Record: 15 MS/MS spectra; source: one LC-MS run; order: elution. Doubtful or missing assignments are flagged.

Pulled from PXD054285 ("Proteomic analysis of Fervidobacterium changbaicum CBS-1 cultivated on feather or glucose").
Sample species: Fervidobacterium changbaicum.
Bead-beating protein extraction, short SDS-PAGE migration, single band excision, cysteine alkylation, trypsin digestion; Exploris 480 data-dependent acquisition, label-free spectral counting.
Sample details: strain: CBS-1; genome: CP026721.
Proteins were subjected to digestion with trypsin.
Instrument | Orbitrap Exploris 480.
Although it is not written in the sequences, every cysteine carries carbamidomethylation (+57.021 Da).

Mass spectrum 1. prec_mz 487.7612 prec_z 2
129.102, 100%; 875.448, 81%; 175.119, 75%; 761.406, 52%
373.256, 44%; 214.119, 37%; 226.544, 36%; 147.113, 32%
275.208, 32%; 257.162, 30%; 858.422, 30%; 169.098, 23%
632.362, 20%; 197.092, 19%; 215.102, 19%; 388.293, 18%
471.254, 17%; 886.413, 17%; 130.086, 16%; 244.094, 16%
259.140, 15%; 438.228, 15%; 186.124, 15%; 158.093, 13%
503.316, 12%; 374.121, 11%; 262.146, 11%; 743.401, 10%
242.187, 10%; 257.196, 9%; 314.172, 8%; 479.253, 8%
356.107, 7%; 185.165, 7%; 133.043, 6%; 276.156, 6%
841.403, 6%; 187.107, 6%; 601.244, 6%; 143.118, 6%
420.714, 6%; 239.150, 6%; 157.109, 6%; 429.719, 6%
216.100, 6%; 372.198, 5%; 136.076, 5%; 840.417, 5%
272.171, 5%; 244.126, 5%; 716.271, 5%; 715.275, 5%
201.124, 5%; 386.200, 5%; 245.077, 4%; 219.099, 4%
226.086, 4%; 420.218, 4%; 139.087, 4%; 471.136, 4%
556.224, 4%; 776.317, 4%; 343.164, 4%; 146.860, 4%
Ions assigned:
147.113  y1
275.208  y2
388.293  y3
503.316  y4
632.362  y5
761.406  y6
875.448  y7
438.228  y7++
214.119  b2
343.164  b3
129.102  y1-H2O
130.086  y1-NH3
257.196  y2-H2O
743.401  y6-H2O
372.198  y6-H2O++
858.422  y7-NH3
429.719  y7-NH3++
197.092  b2-NH3
186.124  a2
479.253  precursor-NH3++
216.100  int. NE-CO
242.187  int. IK
244.094  int. NE
245.077  int. ED
356.107  int. EED-H2O
374.121  int. EED
Peptide candidates:
  VNEEDIKK	99%
Monoisotopic mass: 973.5080 Da | Backbone bonds with an ion: 7 of 7

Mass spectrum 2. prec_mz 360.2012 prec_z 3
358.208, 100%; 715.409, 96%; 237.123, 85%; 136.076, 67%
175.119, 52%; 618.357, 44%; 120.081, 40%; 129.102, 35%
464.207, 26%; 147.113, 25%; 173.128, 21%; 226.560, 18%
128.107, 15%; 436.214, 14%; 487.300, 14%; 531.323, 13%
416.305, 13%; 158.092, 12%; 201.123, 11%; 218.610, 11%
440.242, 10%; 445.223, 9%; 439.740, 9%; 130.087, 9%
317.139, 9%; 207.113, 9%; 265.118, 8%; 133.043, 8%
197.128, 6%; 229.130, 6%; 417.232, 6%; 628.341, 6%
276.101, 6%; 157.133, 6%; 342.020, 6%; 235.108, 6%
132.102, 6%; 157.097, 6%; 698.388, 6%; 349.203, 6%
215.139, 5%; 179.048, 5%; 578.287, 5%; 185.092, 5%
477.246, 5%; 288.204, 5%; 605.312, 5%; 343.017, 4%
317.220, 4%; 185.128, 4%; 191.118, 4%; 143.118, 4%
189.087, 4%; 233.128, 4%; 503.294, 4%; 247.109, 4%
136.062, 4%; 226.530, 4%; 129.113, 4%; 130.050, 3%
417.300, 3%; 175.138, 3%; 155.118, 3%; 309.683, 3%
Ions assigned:
175.119  y1
288.204  y2
531.323  y4
618.357  y5
309.683  y5++
715.409  y6
358.208  y6++
439.740  y7++
201.123  b2
158.092  y1-NH3
698.388  y6-NH3
349.203  y6-H2O++
173.128  a2
157.097  int. PS-CO
185.092  int. PS
237.123  int. TY-CO
247.109  int. TY-H2O
265.118  int. TY
129.113  imm. R
136.076  imm. Y
440.242  y7++ iso1
Peptide candidates:
  VTYPSDKIR	99%
Monoisotopic mass: 1077.5819 Da | Backbone bonds with an ion: 6 of 8

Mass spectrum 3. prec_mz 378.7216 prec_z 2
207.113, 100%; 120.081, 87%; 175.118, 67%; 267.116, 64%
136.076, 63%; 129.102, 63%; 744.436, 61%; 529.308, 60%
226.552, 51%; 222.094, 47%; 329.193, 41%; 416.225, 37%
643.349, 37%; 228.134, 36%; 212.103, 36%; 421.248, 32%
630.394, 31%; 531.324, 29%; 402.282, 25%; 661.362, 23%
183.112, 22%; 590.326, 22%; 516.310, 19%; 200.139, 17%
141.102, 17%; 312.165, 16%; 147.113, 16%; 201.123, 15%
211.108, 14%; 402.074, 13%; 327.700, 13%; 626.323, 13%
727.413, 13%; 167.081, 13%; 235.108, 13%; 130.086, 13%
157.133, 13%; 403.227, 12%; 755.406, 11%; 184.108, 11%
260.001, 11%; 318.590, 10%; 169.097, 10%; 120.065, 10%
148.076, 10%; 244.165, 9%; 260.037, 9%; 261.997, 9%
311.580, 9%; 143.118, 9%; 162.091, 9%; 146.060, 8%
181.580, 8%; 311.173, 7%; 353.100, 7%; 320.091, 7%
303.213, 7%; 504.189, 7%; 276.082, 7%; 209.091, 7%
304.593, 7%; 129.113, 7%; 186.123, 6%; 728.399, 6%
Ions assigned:
175.118  y1
329.193  y3
416.225  y4
529.308  y5
643.349  y6
228.134  b2
312.165  y3-NH3
626.323  y6-NH3
211.108  b2-NH3
200.139  a2
129.113  imm. R
Peptide candidates:
  LNLSPGR	99%
Monoisotopic mass: 755.4290 Da | Backbone bonds with an ion: 5 of 6
Probable second peptide in the scan: MYPNVEVKR (3+), giving y2 303.213, y3 402.282, y4 531.324, y5 630.394, y6 744.436

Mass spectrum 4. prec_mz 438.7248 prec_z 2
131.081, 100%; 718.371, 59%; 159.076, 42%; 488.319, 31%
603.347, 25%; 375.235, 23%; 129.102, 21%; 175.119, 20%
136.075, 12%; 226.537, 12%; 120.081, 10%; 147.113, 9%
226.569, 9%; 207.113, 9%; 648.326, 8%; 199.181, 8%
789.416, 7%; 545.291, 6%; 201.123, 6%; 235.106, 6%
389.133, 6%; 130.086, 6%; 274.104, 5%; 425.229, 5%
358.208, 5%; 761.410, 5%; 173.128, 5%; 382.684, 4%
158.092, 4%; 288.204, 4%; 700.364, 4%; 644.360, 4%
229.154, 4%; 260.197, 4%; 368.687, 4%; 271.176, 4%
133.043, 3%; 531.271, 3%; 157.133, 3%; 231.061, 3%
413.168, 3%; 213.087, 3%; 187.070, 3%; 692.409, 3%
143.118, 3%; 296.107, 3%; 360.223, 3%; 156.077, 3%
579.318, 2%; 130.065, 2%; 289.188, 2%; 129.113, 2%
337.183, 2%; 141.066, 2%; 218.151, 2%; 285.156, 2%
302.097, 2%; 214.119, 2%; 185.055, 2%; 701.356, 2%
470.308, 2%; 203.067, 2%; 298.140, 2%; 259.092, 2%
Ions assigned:
175.119  y1
288.204  y2
375.235  y3
488.319  y4
603.347  y5
718.371  y6
789.416  y7
159.076  b2
274.104  b3
389.133  b4
158.092  y1-NH3
271.176  y2-NH3
358.208  y3-NH3
470.308  y4-H2O
700.364  y6-H2O
701.356  y6-NH3
141.066  b2-H2O
131.081  a2
173.128  int. IS-CO
187.070  int. AD
201.123  int. IS
203.067  int. DD-CO
231.061  int. DD
302.097  int. ADD
129.113  imm. R
Peptide candidates:
  SADDISLR	99%
Monoisotopic mass: 875.4349 Da | Backbone bonds with an ion: 7 of 7

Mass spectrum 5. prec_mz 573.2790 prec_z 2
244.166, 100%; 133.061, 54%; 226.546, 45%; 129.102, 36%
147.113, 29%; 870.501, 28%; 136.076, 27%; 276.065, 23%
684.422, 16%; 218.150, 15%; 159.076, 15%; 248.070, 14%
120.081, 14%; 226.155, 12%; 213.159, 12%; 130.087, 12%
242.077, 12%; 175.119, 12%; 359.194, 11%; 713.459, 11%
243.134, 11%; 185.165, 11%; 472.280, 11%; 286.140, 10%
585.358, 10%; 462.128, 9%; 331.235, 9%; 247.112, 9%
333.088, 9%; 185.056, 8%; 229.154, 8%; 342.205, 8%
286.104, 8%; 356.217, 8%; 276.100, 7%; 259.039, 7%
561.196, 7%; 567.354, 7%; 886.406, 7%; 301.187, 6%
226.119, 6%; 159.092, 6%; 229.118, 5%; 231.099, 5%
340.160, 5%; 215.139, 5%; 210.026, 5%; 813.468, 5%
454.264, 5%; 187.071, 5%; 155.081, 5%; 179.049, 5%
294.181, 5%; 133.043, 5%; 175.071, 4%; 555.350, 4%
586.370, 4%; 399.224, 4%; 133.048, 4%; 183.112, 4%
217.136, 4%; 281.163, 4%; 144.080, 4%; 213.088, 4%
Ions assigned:
147.113  y1
244.166  y2
359.194  y3
472.280  y4
585.358  y5
684.422  y6
813.468  y7
870.501  y8
276.065  b2
333.088  b3
462.128  b4
561.196  b5
129.102  y1-H2O
130.087  y1-NH3
226.155  y2-H2O
454.264  y4-H2O
567.354  y5-H2O
248.070  a2
286.140  int. GEV
399.224  int. GEVI
133.043  imm. C(cam)
Peptide candidates:
  DCGEVILDPK	99%
Monoisotopic mass: 1144.5434 Da | Backbone bonds with an ion: 8 of 9

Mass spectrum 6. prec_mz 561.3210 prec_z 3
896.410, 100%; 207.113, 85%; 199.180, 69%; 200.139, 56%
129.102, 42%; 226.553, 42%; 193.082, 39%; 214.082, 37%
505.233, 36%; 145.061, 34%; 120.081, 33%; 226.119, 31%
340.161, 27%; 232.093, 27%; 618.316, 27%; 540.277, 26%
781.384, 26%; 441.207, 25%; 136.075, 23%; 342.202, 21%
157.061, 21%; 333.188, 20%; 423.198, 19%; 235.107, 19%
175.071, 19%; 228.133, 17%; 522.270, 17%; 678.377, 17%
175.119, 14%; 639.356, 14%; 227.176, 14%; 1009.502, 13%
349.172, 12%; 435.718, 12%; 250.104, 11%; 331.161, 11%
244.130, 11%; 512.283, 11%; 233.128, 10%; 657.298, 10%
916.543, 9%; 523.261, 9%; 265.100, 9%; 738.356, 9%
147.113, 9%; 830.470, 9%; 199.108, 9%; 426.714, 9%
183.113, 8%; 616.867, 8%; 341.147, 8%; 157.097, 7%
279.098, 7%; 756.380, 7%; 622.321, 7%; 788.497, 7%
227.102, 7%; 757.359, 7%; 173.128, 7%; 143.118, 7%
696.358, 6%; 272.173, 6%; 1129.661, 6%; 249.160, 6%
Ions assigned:
147.113  y1
788.497  y7
916.543  y8
1129.661  y10
678.377  y12++
228.133  b2
129.102  y1-H2O
200.139  a2
Peptide candidates:
  NIVPENVQLTEVKAK	90%
Monoisotopic mass: 1680.9410 Da | Backbone bonds with an ion: 6 of 14

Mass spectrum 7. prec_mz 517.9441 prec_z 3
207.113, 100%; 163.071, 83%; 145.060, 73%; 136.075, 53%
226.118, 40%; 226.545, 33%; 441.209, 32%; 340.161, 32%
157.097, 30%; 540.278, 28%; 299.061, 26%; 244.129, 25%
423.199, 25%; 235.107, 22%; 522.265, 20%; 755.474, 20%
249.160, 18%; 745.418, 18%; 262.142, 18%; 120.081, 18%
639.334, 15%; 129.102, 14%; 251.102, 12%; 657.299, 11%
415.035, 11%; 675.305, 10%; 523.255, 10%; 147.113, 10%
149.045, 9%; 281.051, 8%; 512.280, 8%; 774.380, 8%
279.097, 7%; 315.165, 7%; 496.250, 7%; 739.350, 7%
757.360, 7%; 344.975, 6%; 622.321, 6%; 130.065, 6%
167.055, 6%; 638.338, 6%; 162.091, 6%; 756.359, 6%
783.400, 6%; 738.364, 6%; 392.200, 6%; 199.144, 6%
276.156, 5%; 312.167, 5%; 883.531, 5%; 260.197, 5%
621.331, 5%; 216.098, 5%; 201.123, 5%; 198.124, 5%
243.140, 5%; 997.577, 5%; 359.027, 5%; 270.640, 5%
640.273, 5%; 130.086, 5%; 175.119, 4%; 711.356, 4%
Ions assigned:
147.113  y1
260.197  y2
755.474  y6
883.531  y7
997.577  y8
638.338  y10++
129.102  y1-H2O
130.086  y1-NH3
711.356  y11-NH3++
249.160  a2
136.075  imm. Y
Peptide candidates:
  LYDYNQPLRELK	90%
Monoisotopic mass: 1550.8093 Da | Backbone bonds with an ion: 6 of 11

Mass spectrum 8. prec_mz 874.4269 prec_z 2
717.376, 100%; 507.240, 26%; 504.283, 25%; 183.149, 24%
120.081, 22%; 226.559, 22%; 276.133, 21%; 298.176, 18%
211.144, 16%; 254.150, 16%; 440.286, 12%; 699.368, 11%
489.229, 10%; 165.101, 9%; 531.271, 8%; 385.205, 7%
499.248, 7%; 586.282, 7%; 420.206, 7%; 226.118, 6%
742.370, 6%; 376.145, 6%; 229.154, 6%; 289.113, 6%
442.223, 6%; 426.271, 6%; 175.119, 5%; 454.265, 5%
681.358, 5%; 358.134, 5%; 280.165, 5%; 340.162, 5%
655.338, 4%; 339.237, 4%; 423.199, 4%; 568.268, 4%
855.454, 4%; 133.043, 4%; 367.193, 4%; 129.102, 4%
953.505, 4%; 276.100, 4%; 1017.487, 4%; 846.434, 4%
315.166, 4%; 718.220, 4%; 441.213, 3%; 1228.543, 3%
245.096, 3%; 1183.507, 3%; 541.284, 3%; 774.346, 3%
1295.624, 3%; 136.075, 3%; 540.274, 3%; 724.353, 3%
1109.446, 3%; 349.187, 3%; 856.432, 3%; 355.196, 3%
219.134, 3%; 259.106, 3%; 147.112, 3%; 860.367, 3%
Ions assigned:
147.112  y1
504.283  y4
846.434  y7
1017.487  y9
276.133  b2
129.102  y1-H2O
440.286  y4-CH4SO
953.505  y9-CH4SO
1228.543  y11-NH3
1295.624  y12-CH4SO
259.106  b2-NH3
120.081  imm. F
Peptide candidates:
  FQLNNNGNLNDPM(ox)IK	90%
Monoisotopic mass: 1746.8359 Da | Backbone bonds with an ion: 5 of 14

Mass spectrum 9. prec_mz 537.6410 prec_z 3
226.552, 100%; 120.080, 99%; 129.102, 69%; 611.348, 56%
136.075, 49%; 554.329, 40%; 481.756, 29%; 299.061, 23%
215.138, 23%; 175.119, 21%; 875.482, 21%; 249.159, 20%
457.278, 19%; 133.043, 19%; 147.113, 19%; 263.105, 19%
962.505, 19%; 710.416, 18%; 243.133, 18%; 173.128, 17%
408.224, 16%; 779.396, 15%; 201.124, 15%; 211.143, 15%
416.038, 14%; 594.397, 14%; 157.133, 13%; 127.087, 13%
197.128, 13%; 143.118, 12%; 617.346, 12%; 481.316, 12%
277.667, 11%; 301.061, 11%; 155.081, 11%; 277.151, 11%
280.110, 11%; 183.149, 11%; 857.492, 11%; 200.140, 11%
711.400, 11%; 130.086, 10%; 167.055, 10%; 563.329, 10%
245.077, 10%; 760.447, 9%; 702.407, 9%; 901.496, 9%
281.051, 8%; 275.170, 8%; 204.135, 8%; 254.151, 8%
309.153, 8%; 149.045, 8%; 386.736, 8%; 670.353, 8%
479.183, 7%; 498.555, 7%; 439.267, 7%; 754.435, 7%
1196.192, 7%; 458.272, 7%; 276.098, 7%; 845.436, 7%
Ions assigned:
147.113  y1
204.135  y2
457.278  y5
554.329  y6
277.667  y6++
611.348  y7
710.416  y8
857.492  y9
200.140  b2
481.316  b5
594.397  b6
754.435  b7
901.496  b8
129.102  y1-H2O
130.086  y1-NH3
254.151  b3-NH3
127.087  b3-H2O++
617.346  b12-H2O++
309.153  int. GPPG
408.224  int. PPGVG
120.080  imm. F
133.043  imm. C(cam)
Peptide candidates:
  AKAPIICFVGPPGVGK	99%
Monoisotopic mass: 1609.9014 Da | Backbone bonds with an ion: 10 of 15

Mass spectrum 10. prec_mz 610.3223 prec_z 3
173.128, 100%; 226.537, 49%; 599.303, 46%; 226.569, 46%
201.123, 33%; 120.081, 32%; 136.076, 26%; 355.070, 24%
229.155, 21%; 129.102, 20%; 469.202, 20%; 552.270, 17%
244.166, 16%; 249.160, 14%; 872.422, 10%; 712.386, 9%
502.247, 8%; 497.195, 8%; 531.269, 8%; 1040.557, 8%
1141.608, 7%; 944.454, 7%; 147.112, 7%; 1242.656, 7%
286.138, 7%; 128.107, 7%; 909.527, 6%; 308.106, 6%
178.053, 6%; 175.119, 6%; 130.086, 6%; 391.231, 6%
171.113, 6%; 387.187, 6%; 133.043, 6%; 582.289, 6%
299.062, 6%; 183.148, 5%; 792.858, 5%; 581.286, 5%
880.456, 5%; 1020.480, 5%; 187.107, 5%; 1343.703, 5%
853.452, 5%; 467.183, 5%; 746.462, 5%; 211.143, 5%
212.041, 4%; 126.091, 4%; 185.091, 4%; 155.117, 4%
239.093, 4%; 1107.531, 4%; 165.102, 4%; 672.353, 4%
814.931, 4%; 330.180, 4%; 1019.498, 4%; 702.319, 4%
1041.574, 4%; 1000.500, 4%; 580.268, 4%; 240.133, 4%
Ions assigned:
147.112  y1
244.166  y2
391.231  y3
746.462  y6
909.527  y7
1040.557  y8
1141.608  y9
1242.656  y10
1343.703  y11
672.353  y11++
814.931  y14++
201.123  b2
387.187  b4
129.102  y1-H2O
130.086  y1-NH3
173.128  a2
286.138  int. VAD
120.081  imm. F
136.076  imm. Y
Peptide candidates:
  TVADVTTTMYINKFPK	99%
Monoisotopic mass: 1827.9441 Da | Backbone bonds with an ion: 11 of 15
Probable second peptide in the scan: LSFCLPPEEK (2+), giving y4 502.247, y5 599.303, y6 712.386, y7 872.422, b8 944.454

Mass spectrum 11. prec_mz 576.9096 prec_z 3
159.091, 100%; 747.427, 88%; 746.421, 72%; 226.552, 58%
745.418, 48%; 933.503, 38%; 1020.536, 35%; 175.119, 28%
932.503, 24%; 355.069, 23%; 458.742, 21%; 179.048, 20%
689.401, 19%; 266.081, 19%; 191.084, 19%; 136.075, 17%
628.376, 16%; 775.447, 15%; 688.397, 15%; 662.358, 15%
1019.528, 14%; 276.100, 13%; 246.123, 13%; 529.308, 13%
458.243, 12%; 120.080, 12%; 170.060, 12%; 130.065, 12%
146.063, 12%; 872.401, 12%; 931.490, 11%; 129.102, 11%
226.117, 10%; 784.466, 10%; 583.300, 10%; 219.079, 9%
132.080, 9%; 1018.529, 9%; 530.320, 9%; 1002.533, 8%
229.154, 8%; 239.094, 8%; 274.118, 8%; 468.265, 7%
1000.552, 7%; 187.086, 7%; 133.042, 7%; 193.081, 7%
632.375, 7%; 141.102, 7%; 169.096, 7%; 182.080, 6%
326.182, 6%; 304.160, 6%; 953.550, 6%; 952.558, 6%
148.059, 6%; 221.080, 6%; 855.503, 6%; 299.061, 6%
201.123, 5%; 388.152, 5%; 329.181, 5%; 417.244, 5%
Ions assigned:
175.119  y1
468.265  y4
583.300  y5
872.401  y8
120.080  imm. F
133.042  imm. C(cam)
Peptide candidates:
  DSCM(ox)SFLSAMDGVHR	80%
  DSCMSFLSAM(ox)DGVHR	10%
The doubt is over which residue is modified.
Probable second peptide in the scan: RYALTGIPAGVVSVPAR (3+), giving y5 529.308, y6 628.376, b6 662.358, b7 775.447, y8 784.466, y9 855.503, y10 952.558, b10 1000.552

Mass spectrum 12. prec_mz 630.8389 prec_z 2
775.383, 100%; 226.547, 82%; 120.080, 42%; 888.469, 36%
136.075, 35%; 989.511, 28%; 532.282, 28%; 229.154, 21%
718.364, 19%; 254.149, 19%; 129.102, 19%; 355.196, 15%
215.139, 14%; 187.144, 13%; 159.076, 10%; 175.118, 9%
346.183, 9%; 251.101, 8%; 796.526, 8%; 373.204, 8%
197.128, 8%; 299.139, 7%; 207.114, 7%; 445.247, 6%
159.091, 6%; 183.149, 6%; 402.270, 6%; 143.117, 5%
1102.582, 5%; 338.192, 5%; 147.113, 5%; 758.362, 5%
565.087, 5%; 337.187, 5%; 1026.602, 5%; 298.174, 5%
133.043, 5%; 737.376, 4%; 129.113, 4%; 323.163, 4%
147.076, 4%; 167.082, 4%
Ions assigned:
175.118  y1
346.183  y3
445.247  y4
532.282  y5
718.364  y6
775.383  y7
888.469  y8
989.511  y9
1102.582  y10
159.076  b2
373.204  b4
758.362  y7-NH3
254.149  b3-H2O
355.196  b4-H2O
187.144  int. TL-CO
197.128  int. TL-H2O
215.139  int. TL
129.113  imm. R
159.091  imm. W
Peptide candidates:
  GTLTLGWSVGNR	99%
Monoisotopic mass: 1259.6622 Da | Backbone bonds with an ion: 9 of 11

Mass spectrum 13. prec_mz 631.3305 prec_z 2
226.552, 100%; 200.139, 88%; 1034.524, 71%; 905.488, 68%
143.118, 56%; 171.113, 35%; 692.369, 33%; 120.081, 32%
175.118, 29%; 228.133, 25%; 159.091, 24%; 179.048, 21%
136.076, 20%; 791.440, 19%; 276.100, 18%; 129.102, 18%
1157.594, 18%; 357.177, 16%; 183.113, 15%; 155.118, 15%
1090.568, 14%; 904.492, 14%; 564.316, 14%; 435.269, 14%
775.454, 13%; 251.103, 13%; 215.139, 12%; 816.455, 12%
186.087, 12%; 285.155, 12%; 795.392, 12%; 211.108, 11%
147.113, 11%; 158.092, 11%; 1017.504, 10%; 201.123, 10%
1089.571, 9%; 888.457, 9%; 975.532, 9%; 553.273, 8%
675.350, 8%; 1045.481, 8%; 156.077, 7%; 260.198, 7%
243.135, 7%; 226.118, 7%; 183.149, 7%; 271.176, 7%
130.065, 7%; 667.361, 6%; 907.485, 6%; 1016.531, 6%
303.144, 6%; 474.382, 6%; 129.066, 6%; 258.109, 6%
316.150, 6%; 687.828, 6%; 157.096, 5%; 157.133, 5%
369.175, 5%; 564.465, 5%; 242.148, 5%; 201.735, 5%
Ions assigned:
175.118  y1
435.269  y3
564.316  y4
692.369  y5
791.440  y6
905.488  y7
1034.524  y8
228.133  b2
357.177  b3
158.092  y1-NH3
271.176  y2-NH3
675.350  y5-NH3
888.457  y7-NH3
1017.504  y8-NH3
211.108  b2-NH3
200.139  a2
215.139  int. LE-CO
243.135  int. LE
258.109  int. QE
120.081  imm. F
Peptide candidates:
  NLENVQEFLR	99%
Monoisotopic mass: 1260.6463 Da | Backbone bonds with an ion: 7 of 9
Probable second peptide in the scan: AVNAESVESLLK (2+), giving y1 147.113, b2 171.113, y2 260.198, b3 285.155, y7 775.454, y8 904.492, y9 975.532, y10 1089.571

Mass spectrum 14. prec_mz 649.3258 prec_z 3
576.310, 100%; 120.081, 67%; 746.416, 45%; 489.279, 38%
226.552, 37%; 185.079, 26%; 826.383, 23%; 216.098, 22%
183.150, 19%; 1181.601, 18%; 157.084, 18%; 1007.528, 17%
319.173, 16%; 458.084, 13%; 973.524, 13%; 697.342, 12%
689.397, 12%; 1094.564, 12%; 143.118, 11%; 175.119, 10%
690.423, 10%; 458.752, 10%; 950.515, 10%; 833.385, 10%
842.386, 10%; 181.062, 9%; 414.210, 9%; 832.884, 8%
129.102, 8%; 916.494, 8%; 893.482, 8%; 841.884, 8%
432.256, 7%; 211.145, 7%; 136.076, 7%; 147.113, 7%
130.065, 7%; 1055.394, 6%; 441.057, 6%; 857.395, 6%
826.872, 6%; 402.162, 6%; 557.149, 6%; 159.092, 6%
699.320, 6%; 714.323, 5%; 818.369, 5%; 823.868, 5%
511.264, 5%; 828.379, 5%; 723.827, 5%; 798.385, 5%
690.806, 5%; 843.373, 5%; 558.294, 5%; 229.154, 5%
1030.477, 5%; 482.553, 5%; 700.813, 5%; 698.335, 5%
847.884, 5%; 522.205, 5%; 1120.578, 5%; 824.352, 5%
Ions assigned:
147.113  y1
916.494  y8
458.752  y8++
973.524  y9
1120.578  y10
414.210  b3
511.264  b4
697.342  b5
826.383  b6
1030.477  b8
129.102  y1-H2O
798.385  a6
714.323  int. PWEFGP
120.081  imm. F
159.092  imm. W
Peptide candidates:
  RQEPWEFGPETESILK	90%
Monoisotopic mass: 1944.9581 Da | Backbone bonds with an ion: 7 of 15

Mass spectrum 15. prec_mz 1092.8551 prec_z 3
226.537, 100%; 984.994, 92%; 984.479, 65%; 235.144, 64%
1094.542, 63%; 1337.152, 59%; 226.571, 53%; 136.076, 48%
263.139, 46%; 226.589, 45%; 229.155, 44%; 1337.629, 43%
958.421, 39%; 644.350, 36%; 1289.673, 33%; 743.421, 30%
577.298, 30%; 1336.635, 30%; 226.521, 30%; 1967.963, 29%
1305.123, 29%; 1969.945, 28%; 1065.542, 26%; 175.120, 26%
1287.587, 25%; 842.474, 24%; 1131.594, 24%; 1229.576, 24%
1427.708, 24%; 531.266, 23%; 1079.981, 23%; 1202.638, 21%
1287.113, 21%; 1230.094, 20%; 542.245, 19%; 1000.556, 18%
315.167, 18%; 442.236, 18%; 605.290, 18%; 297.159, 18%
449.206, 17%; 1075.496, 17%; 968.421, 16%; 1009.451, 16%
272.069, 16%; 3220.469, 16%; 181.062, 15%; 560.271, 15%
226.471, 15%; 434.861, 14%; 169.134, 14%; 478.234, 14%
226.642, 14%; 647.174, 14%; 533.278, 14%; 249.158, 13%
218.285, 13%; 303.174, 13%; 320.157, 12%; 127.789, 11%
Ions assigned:
175.120  y1
303.174  y3
644.350  y8
743.421  y9
842.474  y10
1000.556  y12
1131.594  y13
1202.638  y14
1289.673  y15
1967.963  y21
984.479  y21++
1229.576  y25++
1287.113  y26++
1336.635  y27++
263.139  b2
449.206  b4
605.290  b6
235.144  a2
577.298  a6
542.245  int. PVESE
136.076  imm. Y
Peptide candidates:
  YVADGVVDTEM(ox)IPVESEHSAMSAVVGAAAAGAR	90%
Monoisotopic mass: 3275.5438 Da | Backbone bonds with an ion: 15 of 32